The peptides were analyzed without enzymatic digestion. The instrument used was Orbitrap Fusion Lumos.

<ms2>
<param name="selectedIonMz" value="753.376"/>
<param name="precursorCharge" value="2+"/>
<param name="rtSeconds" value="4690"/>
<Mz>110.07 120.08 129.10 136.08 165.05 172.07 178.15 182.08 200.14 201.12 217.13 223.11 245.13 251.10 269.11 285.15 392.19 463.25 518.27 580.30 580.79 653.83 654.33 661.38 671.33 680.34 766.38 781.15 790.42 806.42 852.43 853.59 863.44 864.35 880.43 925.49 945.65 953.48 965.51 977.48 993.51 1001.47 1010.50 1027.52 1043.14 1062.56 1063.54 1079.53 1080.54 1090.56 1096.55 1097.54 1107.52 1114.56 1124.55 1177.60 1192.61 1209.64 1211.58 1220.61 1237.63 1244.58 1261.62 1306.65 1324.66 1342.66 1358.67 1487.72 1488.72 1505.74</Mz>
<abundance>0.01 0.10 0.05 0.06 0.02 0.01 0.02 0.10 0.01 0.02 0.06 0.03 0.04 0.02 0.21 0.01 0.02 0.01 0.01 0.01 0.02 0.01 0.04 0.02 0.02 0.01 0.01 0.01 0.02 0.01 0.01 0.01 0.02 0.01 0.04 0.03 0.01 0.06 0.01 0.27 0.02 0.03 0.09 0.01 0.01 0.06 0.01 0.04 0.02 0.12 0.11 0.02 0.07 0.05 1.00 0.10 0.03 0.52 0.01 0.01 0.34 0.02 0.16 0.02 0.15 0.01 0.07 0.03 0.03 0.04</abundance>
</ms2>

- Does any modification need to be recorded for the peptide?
  No, there is none to report.

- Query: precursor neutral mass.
  Multiplying (m/z − 1.00728) by 2 gives a neutral mass of 1504.737 Da.

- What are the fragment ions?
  [(120.08, "imm F"), (136.08, "imm Y"), (172.07, "GN internal"), (182.08, "y1"), (201.12, "IS internal"), (217.13, "a2"), (245.13, "b2"), (251.10, "y2-H2O"), (269.11, "y2"), (285.15, "GNI internal"), (392.19, "b3"), (653.83, "b11-H2O++"), (654.33, "b11-NH3++"), (661.38, "b5"), (671.33, "y11-NH3++"), (790.42, "b6"), (806.42, "PFLREY internal"), (925.49, "a7"), (953.48, "b7"), (1001.47, "y8"), (1010.50, "b8"), (1096.55, "a9"), (1107.52, "b9-NH3"), (1114.56, "y9"), (1124.55, "b9"), (1209.64, "a10"), (1220.61, "b10-NH3"), (1237.63, "b10"), (1244.58, "y10-NH3"), (1261.62, "y10"), (1306.65, "b11-H2O"), (1324.66, "b11"), (1358.67, "y11"), (1505.74, "p")]

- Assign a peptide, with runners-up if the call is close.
  * FPFLREYGNISY [99%]

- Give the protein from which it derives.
  Transmembrane protein 185A (TMEM185A, Q8NFB2, Homo sapiens), residues 286 to 297 (shared; other genes: 1).

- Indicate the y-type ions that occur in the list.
  y1, y2, y8, y9, y10 and y11.

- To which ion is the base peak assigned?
  Ion: b9. m/z: 1124.55. Corresponds to the first 9 residues (FPFLREYGN), charge 1+.

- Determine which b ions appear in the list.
  b2, b3, b5, b6, b7, b8, b9, b10 and b11.